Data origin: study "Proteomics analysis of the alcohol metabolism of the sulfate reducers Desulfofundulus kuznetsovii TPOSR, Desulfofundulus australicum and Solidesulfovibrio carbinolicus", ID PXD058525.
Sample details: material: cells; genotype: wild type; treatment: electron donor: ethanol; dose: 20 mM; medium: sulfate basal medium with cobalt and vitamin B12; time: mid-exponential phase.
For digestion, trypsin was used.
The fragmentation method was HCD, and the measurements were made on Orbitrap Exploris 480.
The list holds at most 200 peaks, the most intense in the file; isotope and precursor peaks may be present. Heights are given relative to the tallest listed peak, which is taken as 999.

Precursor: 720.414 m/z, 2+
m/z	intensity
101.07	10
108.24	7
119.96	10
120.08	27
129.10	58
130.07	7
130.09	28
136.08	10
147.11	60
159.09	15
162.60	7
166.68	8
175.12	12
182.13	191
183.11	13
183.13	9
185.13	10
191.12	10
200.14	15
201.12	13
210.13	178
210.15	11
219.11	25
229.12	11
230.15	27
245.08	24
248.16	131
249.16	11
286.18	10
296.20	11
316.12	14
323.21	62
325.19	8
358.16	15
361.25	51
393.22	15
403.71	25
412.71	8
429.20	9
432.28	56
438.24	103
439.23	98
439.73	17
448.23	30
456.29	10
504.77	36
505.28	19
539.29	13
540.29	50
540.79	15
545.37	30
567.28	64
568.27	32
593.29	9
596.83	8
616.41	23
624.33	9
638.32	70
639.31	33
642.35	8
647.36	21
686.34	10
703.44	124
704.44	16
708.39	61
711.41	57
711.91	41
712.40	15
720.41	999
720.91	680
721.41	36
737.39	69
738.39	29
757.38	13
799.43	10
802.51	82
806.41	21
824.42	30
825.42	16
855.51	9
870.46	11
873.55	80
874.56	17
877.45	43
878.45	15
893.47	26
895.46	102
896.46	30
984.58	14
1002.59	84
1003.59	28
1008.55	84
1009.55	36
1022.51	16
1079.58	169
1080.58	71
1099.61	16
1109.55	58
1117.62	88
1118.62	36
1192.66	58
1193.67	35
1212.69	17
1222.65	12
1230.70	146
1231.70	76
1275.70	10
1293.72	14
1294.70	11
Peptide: none found
Neutral mass: 1438.813 Da